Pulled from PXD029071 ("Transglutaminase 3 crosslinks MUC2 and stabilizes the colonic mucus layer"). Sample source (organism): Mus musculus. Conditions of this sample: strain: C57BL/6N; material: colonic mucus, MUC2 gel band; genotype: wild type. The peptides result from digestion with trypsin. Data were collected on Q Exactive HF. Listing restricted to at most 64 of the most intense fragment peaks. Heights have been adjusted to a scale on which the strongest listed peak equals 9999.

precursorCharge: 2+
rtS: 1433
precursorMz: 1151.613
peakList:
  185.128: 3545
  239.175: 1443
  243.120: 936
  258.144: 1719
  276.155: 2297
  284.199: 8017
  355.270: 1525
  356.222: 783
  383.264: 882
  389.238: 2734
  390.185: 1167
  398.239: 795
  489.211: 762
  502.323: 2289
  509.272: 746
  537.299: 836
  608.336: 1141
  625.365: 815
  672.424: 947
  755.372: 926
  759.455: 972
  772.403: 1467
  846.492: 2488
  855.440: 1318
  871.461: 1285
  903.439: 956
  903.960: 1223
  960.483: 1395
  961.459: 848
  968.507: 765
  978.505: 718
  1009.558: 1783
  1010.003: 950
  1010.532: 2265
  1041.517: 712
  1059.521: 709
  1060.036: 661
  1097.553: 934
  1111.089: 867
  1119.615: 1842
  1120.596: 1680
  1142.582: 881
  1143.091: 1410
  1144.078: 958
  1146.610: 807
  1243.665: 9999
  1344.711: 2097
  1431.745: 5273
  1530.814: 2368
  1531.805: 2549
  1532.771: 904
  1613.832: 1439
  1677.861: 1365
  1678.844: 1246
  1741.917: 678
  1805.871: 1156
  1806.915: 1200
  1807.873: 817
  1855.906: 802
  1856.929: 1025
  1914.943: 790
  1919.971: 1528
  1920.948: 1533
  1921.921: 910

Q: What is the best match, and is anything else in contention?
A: {"LAVVNGAM(ox)VSTPHYSSGLLIEK": "99%"}

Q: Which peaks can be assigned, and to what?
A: 276.155 (y2); 389.238 (y3); 502.323 (y4); 672.424 (y6); 759.455 (y7); 846.492 (y8); 1009.558 (y9); 1146.610 (y10); 1243.665 (y11); 1344.711 (y12); 1431.745 (y13); 1530.814 (y14); 1677.861 (y15); 1919.971 (y18); 960.483 (y18++); 1010.003 (y19++); 185.128 (b2); 284.199 (b3); 383.264 (b4); 625.365 (b7); 772.403 (b8); 871.461 (b9); 258.144 (y2-H2O); 1741.917 (y17-CH4SO); 537.299 (b6-NH3); 608.336 (b7-NH3); 755.372 (b8-NH3); 355.270 (a4); 1119.615 (prec-CH4SO++); 1143.091 (prec-NH3++); 1531.805 (y14 isotope)

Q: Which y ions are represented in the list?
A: y2, y3, y4, y6, y7, y8, y9, y10, y11, y12, y13, y14, y15, y18 and y19.

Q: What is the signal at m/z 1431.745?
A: For m/z 1431.745, the assignment is y13: the last 13 residues (STPHYSSGLLIEK), charge 1+.

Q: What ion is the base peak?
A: m/z 1243.665 corresponds to y11, i.e. the last 11 residues (PHYSSGLLIEK), charge 1+.

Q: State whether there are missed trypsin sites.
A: No site was missed.